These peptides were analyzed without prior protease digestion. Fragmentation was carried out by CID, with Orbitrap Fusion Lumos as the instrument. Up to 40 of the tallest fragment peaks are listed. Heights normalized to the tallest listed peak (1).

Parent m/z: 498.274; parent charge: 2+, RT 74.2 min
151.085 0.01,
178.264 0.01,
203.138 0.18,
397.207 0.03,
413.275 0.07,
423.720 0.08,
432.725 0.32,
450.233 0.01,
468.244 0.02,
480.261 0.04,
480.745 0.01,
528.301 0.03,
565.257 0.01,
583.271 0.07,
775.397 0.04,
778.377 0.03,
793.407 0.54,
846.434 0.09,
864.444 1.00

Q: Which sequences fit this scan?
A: EPLQDPLAL, 99%

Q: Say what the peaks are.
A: 864.444 -> b8 | 793.407 -> b7 | 203.138 -> y2 | 846.434 -> b8-H2O | 583.271 -> b5 | 413.275 -> y4 | 775.397 -> b7-H2O | 528.301 -> y5 | 397.207 -> int DPLA | 468.244 -> b4 | 450.233 -> b4-H2O | 565.257 -> b5-H2O